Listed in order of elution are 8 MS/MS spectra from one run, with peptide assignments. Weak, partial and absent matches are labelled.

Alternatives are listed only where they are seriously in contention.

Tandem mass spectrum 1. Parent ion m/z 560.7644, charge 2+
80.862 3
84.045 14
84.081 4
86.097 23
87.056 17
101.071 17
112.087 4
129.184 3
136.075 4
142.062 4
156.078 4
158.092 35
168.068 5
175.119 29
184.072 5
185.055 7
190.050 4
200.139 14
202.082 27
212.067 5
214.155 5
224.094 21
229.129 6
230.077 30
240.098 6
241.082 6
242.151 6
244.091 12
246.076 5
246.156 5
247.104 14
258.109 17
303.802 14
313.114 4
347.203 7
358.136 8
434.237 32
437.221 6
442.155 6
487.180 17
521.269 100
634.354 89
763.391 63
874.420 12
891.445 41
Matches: {"(cam)-GDQELSSTAR": "70%", "something unlisted": "30%"}
Fragment ions: y5+ = 521.269, y6+ = 634.354, y7+ = 763.391, y8+ = 891.445, y1-NH3+ = 158.092, y4+ = 434.237, b2+ = 230.077, y1+ = 175.119, a2+ = 202.082, imm(L/I) = 86.097, imm(Q) = 101.071, a1+ = 87.056, int QE = 258.109, b4+ = 487.180, imm(E-H2O) = 84.045, int DQ = 244.091, y8-NH3+ = 874.420, b3+ = 358.136, y3+ = 347.203, y2-NH3+ = 229.129, int QE-H2O = 240.098, y8-H2O++ = 437.221, b2-H2O+ = 212.067, y2+ = 246.156, imm(R-NH3) = 112.087

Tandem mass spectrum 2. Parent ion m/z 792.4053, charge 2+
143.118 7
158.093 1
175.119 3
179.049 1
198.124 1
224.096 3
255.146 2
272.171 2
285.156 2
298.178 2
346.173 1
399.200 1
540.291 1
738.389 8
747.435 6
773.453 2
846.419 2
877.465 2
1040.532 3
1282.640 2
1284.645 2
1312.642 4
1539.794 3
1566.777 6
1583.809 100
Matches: {"(cam)-LNNQYRPTGPNPR": "70%", "something unlisted": "30%"}
Fragment ions: precursor+ = 1583.809, y7+ = 738.389, a1+ = 143.118, b11+ = 1312.642, y9-NH3+ = 1040.532, y1+ = 175.119, b6+ = 846.419, y11-NH3+ = 1282.640, a11+ = 1284.645, y2-NH3+ = 255.146, y2+ = 272.171, y8-NH3+ = 877.465, b2+ = 285.156, b3+ = 399.200, y5+ = 540.291, y1-NH3+ = 158.093

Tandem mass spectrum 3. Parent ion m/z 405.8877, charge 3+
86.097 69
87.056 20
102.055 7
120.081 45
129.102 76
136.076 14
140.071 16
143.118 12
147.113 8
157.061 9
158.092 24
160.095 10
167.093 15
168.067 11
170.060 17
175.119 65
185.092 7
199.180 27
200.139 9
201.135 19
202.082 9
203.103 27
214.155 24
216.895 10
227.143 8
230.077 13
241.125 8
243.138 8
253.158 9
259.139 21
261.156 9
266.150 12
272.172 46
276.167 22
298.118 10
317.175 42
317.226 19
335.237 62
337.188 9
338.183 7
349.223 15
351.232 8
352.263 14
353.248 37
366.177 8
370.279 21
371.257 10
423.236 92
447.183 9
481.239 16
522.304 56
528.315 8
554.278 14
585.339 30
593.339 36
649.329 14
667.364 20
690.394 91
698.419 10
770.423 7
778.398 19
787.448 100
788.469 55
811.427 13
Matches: {"(cam)-GDAKPPAVFTR": "75%", "something unlisted": "25%"}
Fragment ions: y7+ = 787.448, y3+ = 423.236, y6+ = 690.394, y1+ = 175.119, y4+ = 522.304, imm(F) = 120.081, y5+ = 593.339, y1-NH3+ = 158.092, y2+ = 276.167, y2-NH3+ = 259.139, a1+ = 87.056, b2+ = 230.077, int PPA = 266.150, a2+ = 202.082, y6-NH3++ = 337.188, y7-NH3+ = 770.423

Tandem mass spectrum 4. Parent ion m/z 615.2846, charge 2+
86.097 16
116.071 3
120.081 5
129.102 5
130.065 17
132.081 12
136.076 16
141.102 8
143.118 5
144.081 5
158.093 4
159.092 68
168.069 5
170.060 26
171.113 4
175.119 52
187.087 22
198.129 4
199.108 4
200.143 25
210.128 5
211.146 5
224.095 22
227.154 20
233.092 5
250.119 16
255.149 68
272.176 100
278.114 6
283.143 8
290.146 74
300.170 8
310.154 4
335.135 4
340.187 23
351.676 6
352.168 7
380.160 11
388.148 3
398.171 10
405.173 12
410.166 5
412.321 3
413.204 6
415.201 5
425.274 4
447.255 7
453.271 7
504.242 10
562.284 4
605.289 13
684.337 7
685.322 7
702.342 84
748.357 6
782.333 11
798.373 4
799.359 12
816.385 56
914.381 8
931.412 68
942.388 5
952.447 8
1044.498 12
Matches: {"NYGFWDKD(cam)K": "25%", "NYGFWDK(cam)DK": "15%", "something unlisted": "60%"}
Too few site-determining ions to place the modification firmly.
Fragment ions under the best match: imm(W) = 159.092, imm(Y) = 136.076, a2+ = 250.119, y7+ = 952.447, y3+ = 447.255, b2+ = 278.114, y5+ = 748.357, y1-H2O+ = 129.102, imm(F) = 120.081, y4+ = 562.284, b3+ = 335.135

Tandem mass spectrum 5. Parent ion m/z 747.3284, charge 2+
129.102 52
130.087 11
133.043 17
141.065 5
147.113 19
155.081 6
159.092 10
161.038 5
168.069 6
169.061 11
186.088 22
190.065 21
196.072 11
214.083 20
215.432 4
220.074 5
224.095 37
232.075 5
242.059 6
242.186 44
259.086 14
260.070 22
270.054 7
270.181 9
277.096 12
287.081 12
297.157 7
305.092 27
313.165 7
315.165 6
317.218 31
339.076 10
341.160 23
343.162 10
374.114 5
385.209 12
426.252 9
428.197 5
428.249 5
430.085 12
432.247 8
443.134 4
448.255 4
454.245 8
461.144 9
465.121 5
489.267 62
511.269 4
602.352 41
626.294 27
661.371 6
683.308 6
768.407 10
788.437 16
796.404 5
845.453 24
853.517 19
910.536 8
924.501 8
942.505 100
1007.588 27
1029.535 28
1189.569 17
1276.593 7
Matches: {"(cam)-C(cam)SC(cam)SPGWIGDGIK": "70%", "something unlisted": "30%"}
Fragment ions: y9+ = 942.505, y5+ = 489.267, y1-H2O+ = 129.102, y2-H2O+ = 242.186, y6+ = 602.352, y3+ = 317.218, y10+ = 1029.535, b2+ = 305.092, int PGWIGD = 626.294, y8+ = 845.453, int PGW = 341.160, a1+ = 190.065, y1+ = 147.113, imm(C(cam)) = 133.043, y11+ = 1189.569, y7+ = 788.437, b2-H2O+ = 287.081, a2+ = 277.096, y1-NH3+ = 130.087, imm(W) = 159.092, int IGDG = 343.162, y4+ = 432.247, int PGWI = 454.245, y9-H2O+ = 924.501, y12+ = 1276.593, int PG = 155.081, b3+ = 465.121, int PGWIG = 511.269

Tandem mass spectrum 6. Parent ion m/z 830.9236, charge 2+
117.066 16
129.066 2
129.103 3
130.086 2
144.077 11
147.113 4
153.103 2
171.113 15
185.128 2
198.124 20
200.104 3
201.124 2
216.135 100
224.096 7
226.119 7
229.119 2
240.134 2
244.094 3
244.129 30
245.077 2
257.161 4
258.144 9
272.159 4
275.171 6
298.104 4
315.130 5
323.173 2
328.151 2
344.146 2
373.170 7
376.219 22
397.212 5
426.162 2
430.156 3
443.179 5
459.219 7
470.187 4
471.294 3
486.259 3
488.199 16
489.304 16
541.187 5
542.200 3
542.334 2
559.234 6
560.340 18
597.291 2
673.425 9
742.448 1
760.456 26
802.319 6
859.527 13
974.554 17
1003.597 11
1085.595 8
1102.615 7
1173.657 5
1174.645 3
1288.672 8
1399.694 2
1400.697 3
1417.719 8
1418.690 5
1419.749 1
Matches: {"(cam)-SVEDAQDVSLALTQK": "60%", "something unlisted": "40%"}
Fragment ions: a2+ = 216.135, b2+ = 244.129, y7+ = 760.456, y3+ = 376.219, y5+ = 560.340, y9+ = 974.554, y4+ = 489.304, a1+ = 117.066, b4+ = 488.199, y8+ = 859.527, y6+ = 673.425, y2-NH3+ = 258.144, y12+ = 1288.672, y13+ = 1417.719, y10+ = 1102.615, b2-H2O+ = 226.119, b3+ = 373.170, b5+ = 559.234, y2+ = 275.171, b7+ = 802.319, int DAQ = 315.130, y11+ = 1173.657, y1+ = 147.113, b4-H2O+ = 470.187, y2-H2O+ = 257.161, int SLA = 272.159, y4-H2O+ = 471.294, y1-H2O+ = 129.103, int DAQD = 430.156, int QD = 244.094, int AQ = 200.104, y13-NH3+ = 1400.697, y13-H2O+ = 1399.694, int ED = 245.077, y1-NH3+ = 130.086, int VED = 344.146, y5-H2O+ = 542.334, int LA = 185.128, int SL = 201.124, int VE = 229.119, y7-H2O+ = 742.448

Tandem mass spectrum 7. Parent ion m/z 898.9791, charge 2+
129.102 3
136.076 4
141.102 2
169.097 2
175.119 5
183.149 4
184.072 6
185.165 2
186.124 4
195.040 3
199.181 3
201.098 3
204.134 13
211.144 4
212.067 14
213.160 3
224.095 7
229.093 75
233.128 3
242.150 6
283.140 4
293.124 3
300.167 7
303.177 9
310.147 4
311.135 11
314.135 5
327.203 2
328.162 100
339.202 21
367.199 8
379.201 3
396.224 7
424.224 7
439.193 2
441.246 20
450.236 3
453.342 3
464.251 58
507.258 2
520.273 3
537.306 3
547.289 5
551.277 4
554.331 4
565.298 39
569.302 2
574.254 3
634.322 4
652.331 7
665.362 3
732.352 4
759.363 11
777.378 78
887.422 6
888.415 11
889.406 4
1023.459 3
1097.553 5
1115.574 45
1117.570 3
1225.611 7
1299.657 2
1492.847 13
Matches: unassigned

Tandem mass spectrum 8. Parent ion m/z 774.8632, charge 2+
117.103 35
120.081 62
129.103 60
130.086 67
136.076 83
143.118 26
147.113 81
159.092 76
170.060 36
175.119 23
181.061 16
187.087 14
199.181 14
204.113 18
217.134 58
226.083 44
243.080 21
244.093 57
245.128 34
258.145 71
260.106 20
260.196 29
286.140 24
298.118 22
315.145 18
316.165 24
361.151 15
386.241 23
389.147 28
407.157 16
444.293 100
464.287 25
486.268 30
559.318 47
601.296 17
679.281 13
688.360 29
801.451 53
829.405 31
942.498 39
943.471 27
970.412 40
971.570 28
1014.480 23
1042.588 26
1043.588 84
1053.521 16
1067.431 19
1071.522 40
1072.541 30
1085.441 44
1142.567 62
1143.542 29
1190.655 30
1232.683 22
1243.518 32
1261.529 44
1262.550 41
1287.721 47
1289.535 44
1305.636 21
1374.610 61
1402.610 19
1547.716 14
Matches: {"ENYAELLDDGFLK, carrying a sodium ion in place of a proton (+21.982 Da) at an undetermined site": "90%"}
Fragment ions: imm(Y) = 136.076, y1+ = 147.113, y1-NH3+ = 130.086, imm(F) = 120.081, y10+ = 1142.567, a12+ = 1374.610, y1-H2O+ = 129.103, b2+ = 244.093, a11+ = 1261.529, b11+ = 1289.535, b2-H2O+ = 226.083, b9+ = 1085.441, b8+ = 970.412, y9+ = 1071.522, y8+ = 942.498, y7+ = 829.405, y2+ = 260.196, b3-H2O+ = 389.147, y4+ = 464.287, y11+ = 1305.636, b9-H2O+ = 1067.431, b12+ = 1402.610, b3+ = 407.157, y9-H2O+ = 1053.521

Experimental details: The biological source of the sample is Mus musculus. enzyme=trypsin. MS/MS acquired on Q Exactive HF.